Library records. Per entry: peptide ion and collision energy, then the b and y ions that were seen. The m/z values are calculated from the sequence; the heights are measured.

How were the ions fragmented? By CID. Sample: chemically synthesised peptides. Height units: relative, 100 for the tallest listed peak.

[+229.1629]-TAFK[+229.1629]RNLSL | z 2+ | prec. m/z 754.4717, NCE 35
331.218[11.00] [b(1)]
332.218[2.00] [y(3)]
402.255[10.00] [b(2)]
453.794[4.00] [b(4)++]
480.314[6.00] [y(6)++]
531.845[29.00] [b(5)++]
549.323[7.00] [b(3)]
553.848[5.00] [y(7)++]
588.866[50.00] [b(6)++]
602.362[10.00] [y(5)]
645.408[52.00] [b(7)++]
688.924[100.00] [b(8)++]
906.581[7.00] [b(4)]
959.620[8.00] [y(6)]
1106.688[12.00] [y(7)]
1176.725[1.00] [b(6)]
1177.725[17.00] [y(8)]
1289.809[1.00] [b(7)]

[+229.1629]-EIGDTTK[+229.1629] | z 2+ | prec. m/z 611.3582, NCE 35
359.213[39.99] [b(1)]
376.276[18.99] [y(1)]
472.297[18.99] [b(2)]
477.323[10.00] [y(2)]
529.318[7.00] [b(3)]
578.371[93.02] [y(3)]
644.345[100.00] [b(4)]
693.398[6.00] [y(4)]
745.393[6.00] [b(5)]
750.419[33.01] [y(5)]
846.441[6.00] [b(6)]
863.504[34.01] [y(6)]

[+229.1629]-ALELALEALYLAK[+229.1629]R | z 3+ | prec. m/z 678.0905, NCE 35
301.207[4.76] [b(1)]
414.291[9.52] [b(2)]
440.284[15.87] [y(5)++]
496.826[7.93] [y(6)++]
532.377[52.39] [y(2)]
543.334[100.00] [b(3)]
596.866[6.35] [y(8)++]
603.414[12.70] [y(3)]
653.408[12.70] [y(9)++]
656.418[44.43] [b(4)]
688.927[9.52] [y(10)++]
716.498[3.17] [y(4)]
727.455[46.02] [b(5)]
745.469[14.28] [y(11)++]
809.990[20.63] [y(12)++]
840.539[7.93] [b(6)]
866.532[15.87] [y(13)++]
879.561[31.74] [y(5)]
929.576[31.74] [b(13)++]
969.582[26.98] [b(7)]
992.645[6.35] [y(6)]
1040.619[6.35] [b(8)]
1063.682[4.76] [y(7)]
1153.703[3.17] [b(9)]
1316.766[7.93] [b(10)]

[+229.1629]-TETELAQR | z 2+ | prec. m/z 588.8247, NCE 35
175.119[11.00] [y(1)]
244.153[1.00] [y(4)++]
303.178[7.00] [y(2)]
331.218[10.00] [b(1)]
374.215[6.00] [y(3)]
460.260[36.01] [b(2)]
487.299[74.02] [y(4)]
561.308[16.00] [b(3)]
616.341[6.00] [y(5)]
690.351[100.00] [b(4)]
717.389[38.99] [y(6)]
803.435[54.98] [b(5)]
846.432[18.99] [y(7)]
874.472[50.98] [b(6)]
1002.531[38.99] [b(7)]

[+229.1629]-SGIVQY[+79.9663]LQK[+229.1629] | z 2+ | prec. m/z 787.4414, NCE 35
317.202[16.00] [b(1)]
374.224[31.01] [b(2)]
376.276[77.98] [y(1)]
487.308[95.02] [b(3)]
494.757[1.00] [y(5)++]
504.334[33.01] [y(2)]
544.291[9.00] [y(6)++]
586.376[71.00] [b(4)]
600.833[3.00] [y(7)++]
617.418[31.01] [y(3)]
629.344[1.00] [y(8)++]
714.435[45.00] [b(5)]
860.448[30.00] [y(4)]
957.464[26.00] [b(6)]
988.507[12.00] [y(5)]
1070.548[33.01] [b(7)]
1087.575[100.00] [y(6)]
1198.607[45.00] [b(8)]
1200.659[13.00] [y(7)]
1257.681[28.00] [y(8)]

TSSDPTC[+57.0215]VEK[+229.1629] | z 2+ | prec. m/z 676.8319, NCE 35
276.119[2.00] [b(3)]
376.276[37.01] [y(1)]
391.146[14.00] [b(4)]
433.236[5.00] [y(5)++]
481.763[100.00] [y(6)++]
488.199[3.00] [b(5)]
505.318[77.00] [y(2)]
539.276[14.00] [y(7)++]
582.792[18.99] [y(8)++]
589.246[8.00] [b(6)]
604.387[50.00] [y(3)]
626.308[12.00] [y(9)++]
749.277[16.00] [b(7)]
764.417[21.00] [y(4)]
848.345[32.01] [b(8)]
865.465[10.00] [y(5)]
962.518[64.99] [y(6)]
977.388[24.00] [b(9)]
1077.545[6.00] [y(7)]
1164.577[1.00] [y(8)]

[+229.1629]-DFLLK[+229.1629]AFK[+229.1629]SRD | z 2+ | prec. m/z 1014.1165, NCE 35
345.197[5.00] [b(1)]
377.178[1.00] [y(3)]
492.266[4.00] [b(2)]
605.350[6.00] [b(3)]
711.945[3.00] [y(8)++]
718.434[6.00] [b(4)]
734.436[4.00] [y(4)]
768.487[3.00] [y(9)++]
826.031[8.00] [b(8)++]
842.022[100.00] [y(10)++]
869.547[8.00] [b(9)++]
881.504[8.00] [y(5)]
947.598[58.98] [b(10)++]
952.541[14.00] [y(6)]
1075.692[9.00] [b(5)]
1146.729[6.00] [b(6)]
1293.797[4.00] [b(7)]
1309.799[6.00] [y(7)]
1422.883[4.00] [y(8)]
1535.967[2.00] [y(9)]
1651.055[3.00] [b(8)]
1683.036[5.00] [y(10)]
1738.087[2.00] [b(9)]

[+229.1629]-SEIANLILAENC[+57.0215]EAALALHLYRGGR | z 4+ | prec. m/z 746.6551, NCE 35
429.738[38.99] [y(7)++]
446.245[5.00] [b(2)]
486.280[23.00] [y(8)++]
559.329[8.00] [b(3)]
567.627[2.00] [y(15)+++]
578.341[9.00] [y(10)++]
613.859[2.00] [y(11)++]
630.366[9.00] [b(4)]
634.320[10.00] [y(17)+++]
649.378[2.00] [y(12)++]
709.709[14.00] [y(19)+++]
713.899[8.00] [y(13)++]
721.410[3.00] [y(6)]
793.915[6.00] [y(14)++]
809.097[1.00] [y(22)+++]
850.936[29.00] [y(15)++]
857.493[33.01] [b(6)]
858.469[12.00] [y(7)]
915.457[54.00] [y(16)++]
918.160[1.00] [b(23)+++]
950.976[79.98] [y(17)++]
970.577[16.00] [b(7)]
971.553[7.00] [y(8)]
1007.518[100.00] [y(18)++]
1042.590[1.00] [y(9)]
1064.060[18.01] [y(19)++]
1083.661[2.00] [b(8)]
1120.602[1.00] [y(20)++]

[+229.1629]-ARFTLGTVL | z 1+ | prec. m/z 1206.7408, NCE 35
457.308[18.99] [b(2)]
604.377[6.00] [b(3)]
705.424[9.00] [b(4)]
750.440[2.00] [y(7)]
818.509[12.00] [b(5)]
875.530[13.00] [b(6)]
906.541[14.00] [y(8)]
976.578[28.00] [b(7)]
1075.646[100.00] [b(8)]